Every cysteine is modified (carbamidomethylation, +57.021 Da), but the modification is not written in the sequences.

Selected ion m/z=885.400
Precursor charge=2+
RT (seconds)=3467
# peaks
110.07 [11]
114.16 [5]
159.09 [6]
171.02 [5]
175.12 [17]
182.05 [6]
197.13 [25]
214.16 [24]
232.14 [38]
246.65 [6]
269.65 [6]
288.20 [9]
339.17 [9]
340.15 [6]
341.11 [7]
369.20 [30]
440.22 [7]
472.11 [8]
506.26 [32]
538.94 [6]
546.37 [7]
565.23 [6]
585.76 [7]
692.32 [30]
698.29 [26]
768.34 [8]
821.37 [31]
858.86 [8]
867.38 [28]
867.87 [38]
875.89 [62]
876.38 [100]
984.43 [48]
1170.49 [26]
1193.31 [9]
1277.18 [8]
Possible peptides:
1) QIDQNWYEGEHHGR selected as M+1 (confidence 0.90)
Elemental formula: C76H105N25O25
Precursor neutral mass: 1768.785 Da (M+1 peak)
Assigned peaks:
110.07  imm(H)
159.09  imm(W)
175.12  y1
214.16  a2
232.14  y2
339.17  b3-H2O
340.15  b3-NH3
369.20  y3
506.26  y4
585.76  y9^2
692.32  y6
698.29  y11-NH3^2
768.34  b6-NH3
821.37  y7
875.89  precursor-H2O^2
876.38  precursor-NH3^2
984.43  y8

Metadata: Organism of origin: Homo sapiens. FFPE tissue protein extraction, FASP digestion, Super-SILAC heavy standard spike-in, SAX fractionation into 6 fractions, LC-MS/MS on a Q Exactive. Recorded for this sample: material: prostate tissue, FFPE radical prostatectomy; method: Super-SILAC spike-in standard, Q Exactive; extract: whole cell protein extract, FASP digest, SAX fractionation. The sample was digested using trypsin. Tandem mass spectra were obtained by HCD.